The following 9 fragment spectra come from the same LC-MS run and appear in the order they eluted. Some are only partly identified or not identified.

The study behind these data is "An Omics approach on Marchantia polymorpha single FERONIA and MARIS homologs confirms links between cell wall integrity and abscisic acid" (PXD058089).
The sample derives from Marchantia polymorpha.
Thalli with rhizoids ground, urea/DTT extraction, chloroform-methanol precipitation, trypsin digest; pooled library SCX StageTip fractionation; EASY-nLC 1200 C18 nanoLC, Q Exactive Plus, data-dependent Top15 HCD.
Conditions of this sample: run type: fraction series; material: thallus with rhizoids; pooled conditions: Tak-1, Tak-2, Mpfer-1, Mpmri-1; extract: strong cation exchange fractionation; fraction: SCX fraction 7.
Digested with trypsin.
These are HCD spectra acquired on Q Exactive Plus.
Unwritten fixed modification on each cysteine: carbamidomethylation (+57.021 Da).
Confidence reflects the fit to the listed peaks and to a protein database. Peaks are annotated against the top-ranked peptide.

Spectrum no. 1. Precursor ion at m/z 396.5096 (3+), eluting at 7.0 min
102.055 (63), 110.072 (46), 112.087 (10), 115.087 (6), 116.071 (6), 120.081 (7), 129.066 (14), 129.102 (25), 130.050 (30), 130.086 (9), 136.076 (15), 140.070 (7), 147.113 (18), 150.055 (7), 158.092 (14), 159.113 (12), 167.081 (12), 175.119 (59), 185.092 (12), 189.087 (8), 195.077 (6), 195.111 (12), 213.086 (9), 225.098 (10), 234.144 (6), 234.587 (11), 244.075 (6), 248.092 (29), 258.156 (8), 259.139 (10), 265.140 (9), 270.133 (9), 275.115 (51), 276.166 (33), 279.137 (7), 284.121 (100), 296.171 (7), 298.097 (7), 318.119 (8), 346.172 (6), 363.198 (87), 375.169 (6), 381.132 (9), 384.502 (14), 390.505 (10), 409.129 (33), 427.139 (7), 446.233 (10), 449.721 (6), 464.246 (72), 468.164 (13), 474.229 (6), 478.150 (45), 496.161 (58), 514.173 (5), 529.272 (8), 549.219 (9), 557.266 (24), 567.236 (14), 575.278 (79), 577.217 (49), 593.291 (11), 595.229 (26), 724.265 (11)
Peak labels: 102.06 (a1), 110.07 (imm(H)), 112.09 (imm(R-NH3)), 158.09 (y1-NH3), 175.12 (y1), 189.09 (internal-TS), 258.16 (y2-H2O), 259.14 (y2-NH3), 276.17 (y2), 298.10 (internal-CH), 346.17 (y3-NH3), 363.20 (y3), 390.51 (precursor-H2O+++), 409.13 (b3-H2O), 427.14 (b3), 446.23 (y4-H2O), 449.72 (y8++), 464.25 (y4), 468.16 (a4), 478.15 (b4-H2O), 496.16 (b4), 567.24 (a5), 575.28 (y5-H2O), 577.22 (b5-H2O), 593.29 (y5), 595.23 (b5), 724.27 (b6)
First choice: ECHS(-18.01)VETSTR
Est. probability: 50%
Runners-up: ECHSVE(-18.01)TSTR - 35%

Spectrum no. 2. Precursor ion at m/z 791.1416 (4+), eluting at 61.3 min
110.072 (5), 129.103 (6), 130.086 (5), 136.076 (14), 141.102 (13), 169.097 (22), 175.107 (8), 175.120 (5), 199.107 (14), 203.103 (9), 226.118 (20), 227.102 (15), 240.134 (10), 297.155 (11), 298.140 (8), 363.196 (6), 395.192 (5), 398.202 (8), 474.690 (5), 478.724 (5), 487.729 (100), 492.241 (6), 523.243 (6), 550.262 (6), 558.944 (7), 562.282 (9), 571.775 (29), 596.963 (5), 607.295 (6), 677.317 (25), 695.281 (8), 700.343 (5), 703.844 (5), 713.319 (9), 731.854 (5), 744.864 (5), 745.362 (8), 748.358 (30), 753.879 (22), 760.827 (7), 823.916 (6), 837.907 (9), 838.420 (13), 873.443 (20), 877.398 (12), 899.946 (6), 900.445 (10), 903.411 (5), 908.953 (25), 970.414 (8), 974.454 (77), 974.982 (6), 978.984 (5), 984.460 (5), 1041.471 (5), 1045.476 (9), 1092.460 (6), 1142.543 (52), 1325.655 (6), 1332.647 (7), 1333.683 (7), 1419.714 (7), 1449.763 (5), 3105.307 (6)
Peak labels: 141.10 (internal-PA-CO), 169.10 (internal-PA), 175.11 (a2), 175.12 (y1), 199.11 (internal-TP), 203.10 (b2), 226.12 (internal-PQ), 227.10 (internal-PE), 240.13 (internal-PAA), 297.16 (internal-PQA), 298.14 (internal-APE), 363.20 (y3), 395.19 (internal-PAPE), 398.20 (internal-TPQA), 478.72 (y9-H2O++), 487.73 (y9++), 492.24 (y4), 523.24 (y10++), 571.78 (y11++), 607.30 (y12++), 677.32 (y6), 731.85 (b14-NH3++), 748.36 (y7), 877.40 (y8), 974.45 (y9), 1045.48 (y10), 1142.54 (y11), 1325.66 (b12)
First choice: TTPQATSPQAWRPGQTPAAAPAPEAGQETSR selected as M+1
Est. probability: 85%
Runners-up: none found

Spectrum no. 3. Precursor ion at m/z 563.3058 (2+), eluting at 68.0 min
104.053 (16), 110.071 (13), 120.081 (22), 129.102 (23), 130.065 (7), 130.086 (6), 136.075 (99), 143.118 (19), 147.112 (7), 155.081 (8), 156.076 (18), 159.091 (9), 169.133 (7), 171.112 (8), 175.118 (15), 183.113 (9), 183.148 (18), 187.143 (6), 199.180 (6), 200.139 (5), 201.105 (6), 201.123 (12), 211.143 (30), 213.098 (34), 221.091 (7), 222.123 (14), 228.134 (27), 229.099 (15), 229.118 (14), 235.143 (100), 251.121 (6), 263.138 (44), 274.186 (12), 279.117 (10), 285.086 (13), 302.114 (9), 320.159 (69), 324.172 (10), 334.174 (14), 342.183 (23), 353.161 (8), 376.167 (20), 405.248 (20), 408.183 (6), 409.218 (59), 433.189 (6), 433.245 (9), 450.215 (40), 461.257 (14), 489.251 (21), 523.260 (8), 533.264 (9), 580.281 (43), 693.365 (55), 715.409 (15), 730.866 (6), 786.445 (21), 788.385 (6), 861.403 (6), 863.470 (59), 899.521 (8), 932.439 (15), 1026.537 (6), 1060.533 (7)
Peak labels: 110.07 (imm(H)), 136.08 (imm(Y)), 143.12 (internal-GI-CO), 156.08 (y1), 171.11 (internal-GI), 213.10 (y2), 221.09 (internal-YG), 235.14 (a2), 263.14 (b2), 320.16 (b3), 334.17 (internal-YGI), 405.25 (a4), 409.22 (y4), 433.25 (b4), 523.26 (y5), 580.28 (y6), 693.37 (y7), 863.47 (y9), 1026.54 (y10)
First choice: VYGIIGNPVGH
Est. probability: 99%
Runners-up: none found

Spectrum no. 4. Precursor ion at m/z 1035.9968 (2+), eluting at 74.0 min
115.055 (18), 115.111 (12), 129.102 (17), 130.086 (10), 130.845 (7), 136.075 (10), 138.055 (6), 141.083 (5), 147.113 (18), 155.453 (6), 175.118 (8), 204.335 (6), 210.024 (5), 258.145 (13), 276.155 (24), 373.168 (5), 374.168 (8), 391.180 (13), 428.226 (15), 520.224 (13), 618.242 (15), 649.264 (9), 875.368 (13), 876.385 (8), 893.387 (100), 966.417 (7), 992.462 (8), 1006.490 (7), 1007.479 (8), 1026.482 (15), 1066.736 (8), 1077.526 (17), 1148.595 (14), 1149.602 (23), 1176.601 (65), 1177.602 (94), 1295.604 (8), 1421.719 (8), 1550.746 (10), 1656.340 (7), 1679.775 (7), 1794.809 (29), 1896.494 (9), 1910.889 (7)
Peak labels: 129.10 (y1-H2O), 130.09 (y1-NH3), 136.08 (imm(Y)), 147.11 (y1), 258.15 (y2-H2O), 276.16 (y2), 373.17 (y3-H2O), 374.17 (internal-PFE), 391.18 (y3), 428.23 (b4), 520.22 (y4), 618.24 (internal-PFEED), 649.26 (y5), 875.37 (y7-H2O), 893.39 (y7), 992.46 (y8), 1006.49 (b9), 1026.48 (precursor-NH3++), 1077.53 (b10), 1176.60 (b11), 1177.60 (b11 13C)
First choice: GRVDITNSYAVPFEEDEK selected as M+2
Est. probability: 90%
Runners-up: GRVDITN(+0.98)SYAVPFEEDEK selected as M+1 - 10%

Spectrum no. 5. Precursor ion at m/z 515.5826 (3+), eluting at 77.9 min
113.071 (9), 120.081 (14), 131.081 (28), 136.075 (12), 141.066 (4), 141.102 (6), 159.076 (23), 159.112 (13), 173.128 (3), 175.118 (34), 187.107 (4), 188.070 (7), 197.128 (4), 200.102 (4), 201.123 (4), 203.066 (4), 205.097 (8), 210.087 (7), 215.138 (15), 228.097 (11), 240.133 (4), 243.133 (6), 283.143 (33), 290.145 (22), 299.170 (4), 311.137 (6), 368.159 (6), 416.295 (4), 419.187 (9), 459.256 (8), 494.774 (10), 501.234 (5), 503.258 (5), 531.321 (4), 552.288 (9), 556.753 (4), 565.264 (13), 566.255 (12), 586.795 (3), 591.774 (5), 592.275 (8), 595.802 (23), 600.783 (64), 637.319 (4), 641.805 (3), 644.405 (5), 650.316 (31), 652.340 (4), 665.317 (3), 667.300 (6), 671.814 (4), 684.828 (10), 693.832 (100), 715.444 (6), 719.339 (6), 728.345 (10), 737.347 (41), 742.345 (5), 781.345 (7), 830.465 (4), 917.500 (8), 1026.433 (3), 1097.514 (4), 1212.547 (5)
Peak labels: -
First choice: not identified

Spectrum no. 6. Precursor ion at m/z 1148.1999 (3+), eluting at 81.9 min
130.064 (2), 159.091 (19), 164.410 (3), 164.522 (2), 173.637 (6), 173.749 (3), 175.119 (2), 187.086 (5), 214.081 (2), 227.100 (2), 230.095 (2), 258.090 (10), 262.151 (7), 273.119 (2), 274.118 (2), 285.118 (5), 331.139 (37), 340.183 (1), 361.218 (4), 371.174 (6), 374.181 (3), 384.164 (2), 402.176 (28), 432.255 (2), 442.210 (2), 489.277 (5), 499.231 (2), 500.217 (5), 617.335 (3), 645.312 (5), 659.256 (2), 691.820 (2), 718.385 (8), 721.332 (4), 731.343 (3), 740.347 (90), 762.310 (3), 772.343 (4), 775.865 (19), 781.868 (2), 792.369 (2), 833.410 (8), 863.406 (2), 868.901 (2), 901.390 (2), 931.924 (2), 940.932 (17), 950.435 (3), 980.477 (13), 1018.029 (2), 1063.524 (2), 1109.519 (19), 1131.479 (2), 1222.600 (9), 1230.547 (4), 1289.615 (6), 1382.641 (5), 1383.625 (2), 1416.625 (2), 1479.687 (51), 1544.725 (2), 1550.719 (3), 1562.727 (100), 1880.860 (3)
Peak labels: 175.12 (y1), 262.15 (y2), 721.33 (b8), 1289.62 (b14), 1550.72 (b17)
First choice: MASSASSVISPASISSSLLYSDSNGKPCSFCSR selected as M+2
Est. probability: 30%
Runners-up: VPPDGSMGM(+15.99)AGPPGGFRPGGQSRNAGLMGMPPGMR selected as M+2 - 15%

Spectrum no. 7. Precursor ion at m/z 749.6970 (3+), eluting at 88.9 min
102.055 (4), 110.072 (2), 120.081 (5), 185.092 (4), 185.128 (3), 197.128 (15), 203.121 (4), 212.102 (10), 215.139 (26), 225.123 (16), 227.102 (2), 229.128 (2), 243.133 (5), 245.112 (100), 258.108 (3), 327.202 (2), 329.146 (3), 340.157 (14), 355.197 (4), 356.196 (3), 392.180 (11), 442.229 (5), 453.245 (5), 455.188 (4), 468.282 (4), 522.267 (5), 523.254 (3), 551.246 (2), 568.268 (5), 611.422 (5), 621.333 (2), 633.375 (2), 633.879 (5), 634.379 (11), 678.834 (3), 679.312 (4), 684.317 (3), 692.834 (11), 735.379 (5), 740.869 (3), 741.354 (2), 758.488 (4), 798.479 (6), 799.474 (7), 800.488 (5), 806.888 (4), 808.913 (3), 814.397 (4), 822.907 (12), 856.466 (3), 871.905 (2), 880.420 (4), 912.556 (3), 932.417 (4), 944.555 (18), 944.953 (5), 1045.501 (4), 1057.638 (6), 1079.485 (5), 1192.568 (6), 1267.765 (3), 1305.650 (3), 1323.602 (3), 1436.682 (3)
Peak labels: 102.06 (a1), 110.07 (imm(H)), 120.08 (imm(F)), 212.10 (internal-PN), 215.14 (a2), 225.12 (b2-H2O), 227.10 (y2-H2O), 243.13 (b2), 245.11 (y2), 392.18 (y3), 453.25 (internal-PNQI), 455.19 (internal-DPNQ), 551.25 (b5-H2O), 679.31 (b6-H2O), 944.95 (y16++), 1323.60 (y11), 1436.68 (y12)
First choice: ELDPNQILSNDHIDHLFPE selected as M+1
Est. probability: 90%
Runners-up: none found

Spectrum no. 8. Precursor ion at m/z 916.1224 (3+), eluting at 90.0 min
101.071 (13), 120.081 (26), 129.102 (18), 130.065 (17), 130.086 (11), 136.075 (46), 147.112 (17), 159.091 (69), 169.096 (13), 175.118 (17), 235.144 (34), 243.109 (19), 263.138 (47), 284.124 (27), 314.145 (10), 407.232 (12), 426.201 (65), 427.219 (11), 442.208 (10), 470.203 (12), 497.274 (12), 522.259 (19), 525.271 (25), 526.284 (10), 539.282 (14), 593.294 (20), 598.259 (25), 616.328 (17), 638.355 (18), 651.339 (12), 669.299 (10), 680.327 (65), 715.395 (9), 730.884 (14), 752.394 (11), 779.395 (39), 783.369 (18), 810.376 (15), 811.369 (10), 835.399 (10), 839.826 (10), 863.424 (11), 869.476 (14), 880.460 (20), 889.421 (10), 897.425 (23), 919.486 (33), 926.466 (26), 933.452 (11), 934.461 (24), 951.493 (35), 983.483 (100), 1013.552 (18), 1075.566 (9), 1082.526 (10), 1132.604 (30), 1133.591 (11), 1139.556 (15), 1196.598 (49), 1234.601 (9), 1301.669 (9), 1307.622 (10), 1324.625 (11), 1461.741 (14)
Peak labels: 101.07 (imm(Q)), 120.08 (imm(F)), 129.10 (y1-H2O), 130.09 (y1-NH3), 136.08 (imm(Y)), 147.11 (y1), 159.09 (imm(W)), 169.10 (internal-AP), 235.14 (a2), 243.11 (internal-NQ), 263.14 (b2), 284.12 (internal-PAD), 314.15 (internal-NQA), 407.23 (y3), 426.20 (b3), 470.20 (internal-PADW), 497.27 (a4), 522.26 (y4), 525.27 (b4), 539.28 (internal-YYVL), 593.29 (y5), 598.26 (internal-PADWQ), 616.33 (y6-CH4SO), 638.36 (b5), 680.33 (y6), 715.40 (y7-CH4SO), 752.39 (b6), 779.40 (y7), 863.42 (b7-NH3), 880.46 (b7), 897.43 (y17++), 919.49 (y9-CH4SO), 926.47 (y8), 934.46 (b8-NH3), 951.49 (b8), 983.48 (y9), 1132.60 (y12-CH4SO), 1139.56 (y11), 1196.60 (y12), 1234.60 (b11), 1307.62 (y13-NH3)
First choice: VYYVLNQAPADWQGGVGFVSADM(+15.99)IK selected as M+2
Est. probability: 99%
Runners-up: none found

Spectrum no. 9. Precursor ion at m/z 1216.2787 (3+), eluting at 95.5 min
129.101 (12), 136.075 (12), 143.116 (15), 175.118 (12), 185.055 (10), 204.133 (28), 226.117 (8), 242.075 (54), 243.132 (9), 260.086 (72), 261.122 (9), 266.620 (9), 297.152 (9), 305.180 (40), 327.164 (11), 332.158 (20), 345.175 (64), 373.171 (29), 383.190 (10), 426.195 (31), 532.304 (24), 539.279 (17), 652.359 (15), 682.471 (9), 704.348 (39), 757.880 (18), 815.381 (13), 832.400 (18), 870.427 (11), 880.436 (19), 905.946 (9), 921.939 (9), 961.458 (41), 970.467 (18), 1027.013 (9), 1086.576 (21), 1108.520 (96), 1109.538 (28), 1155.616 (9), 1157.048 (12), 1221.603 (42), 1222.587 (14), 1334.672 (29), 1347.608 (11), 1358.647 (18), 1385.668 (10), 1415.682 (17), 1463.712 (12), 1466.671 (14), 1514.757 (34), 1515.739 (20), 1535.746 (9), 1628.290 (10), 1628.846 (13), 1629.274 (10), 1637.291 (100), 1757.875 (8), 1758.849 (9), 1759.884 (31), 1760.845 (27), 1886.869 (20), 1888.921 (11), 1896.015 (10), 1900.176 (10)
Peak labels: 129.10 (y1-H2O), 136.08 (imm(Y)), 185.06 (b2-H2O), 204.13 (y2), 226.12 (internal-PAG), 242.08 (b3-H2O), 243.13 (internal-EL), 260.09 (b3), 261.12 (internal-PY), 297.15 (internal-PAGA), 305.18 (y3), 332.16 (internal-PYA), 345.18 (a4), 373.17 (b4), 426.20 (internal-PAGAE), 532.30 (y5), 539.28 (internal-PAGAEL), 704.35 (y7), 815.38 (y8-NH3), 832.40 (y8), 870.43 (b16-H2O++), 880.44 (y17++), 961.46 (y9), 1086.58 (b10), 1108.52 (y10), 1221.60 (y11), 1334.67 (y12), 1358.65 (y25++), 1463.71 (y13), 1628.29 (y30-H2O++), 1628.85 (b15), 1637.29 (y30++), 1757.88 (b16), 1759.88 (y17), 1888.92 (y18)
First choice: DSGIPYAIIRPCALTEEPAGAELIFEQGDNITGK selected as M+1
Est. probability: 99%
Runners-up: none found